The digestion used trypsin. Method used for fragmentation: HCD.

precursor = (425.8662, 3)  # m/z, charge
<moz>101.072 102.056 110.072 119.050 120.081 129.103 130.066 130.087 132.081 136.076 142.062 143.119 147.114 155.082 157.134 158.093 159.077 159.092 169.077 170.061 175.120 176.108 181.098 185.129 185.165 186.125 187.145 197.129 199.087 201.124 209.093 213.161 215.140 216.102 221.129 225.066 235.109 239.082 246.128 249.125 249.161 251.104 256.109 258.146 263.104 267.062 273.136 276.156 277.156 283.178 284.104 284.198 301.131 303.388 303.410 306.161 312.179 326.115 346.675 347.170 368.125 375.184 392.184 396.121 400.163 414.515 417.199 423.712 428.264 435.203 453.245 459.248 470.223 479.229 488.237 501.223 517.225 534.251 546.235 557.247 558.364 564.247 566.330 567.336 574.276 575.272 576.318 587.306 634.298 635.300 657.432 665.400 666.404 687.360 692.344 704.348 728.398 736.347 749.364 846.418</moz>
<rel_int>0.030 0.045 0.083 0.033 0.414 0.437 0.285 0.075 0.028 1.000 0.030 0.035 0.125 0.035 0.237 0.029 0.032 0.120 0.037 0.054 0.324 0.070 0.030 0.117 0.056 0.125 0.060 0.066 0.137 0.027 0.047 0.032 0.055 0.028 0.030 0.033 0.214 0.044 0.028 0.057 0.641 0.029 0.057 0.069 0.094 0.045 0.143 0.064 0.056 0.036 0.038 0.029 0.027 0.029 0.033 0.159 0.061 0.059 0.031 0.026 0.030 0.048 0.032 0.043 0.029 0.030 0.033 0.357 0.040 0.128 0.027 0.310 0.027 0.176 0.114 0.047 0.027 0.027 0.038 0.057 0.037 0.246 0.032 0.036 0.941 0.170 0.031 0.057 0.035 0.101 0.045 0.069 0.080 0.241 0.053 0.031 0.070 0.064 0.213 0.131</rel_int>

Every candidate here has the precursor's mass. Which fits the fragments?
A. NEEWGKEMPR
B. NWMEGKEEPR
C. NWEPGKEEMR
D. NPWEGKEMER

NWEPGKEEMR, option C. Looking at matched b and y ions, we get 1 for A, 3 for B, 12 for C and 7 for D.

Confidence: very strong, 99%
Ion assignments: y1+ at 175.12 | y2+ at 306.16 | y3+ at 435.20 | y4+ at 564.25 | y5+ at 692.34 | y5++ at 346.68 | y6+ at 749.36 | y6++ at 375.18 | y7+ at 846.42 | y7++ at 423.71 | y8++ at 488.24 | b2+ at 301.13 | y1-NH3+ at 158.09 | y4-H2O+ at 546.24 | y8-H2O++ at 479.23 | b2-NH3+ at 284.10 | a2+ at 273.14 | int. PGK at 283.18 | imm(E) at 102.06 | imm(W) at 159.09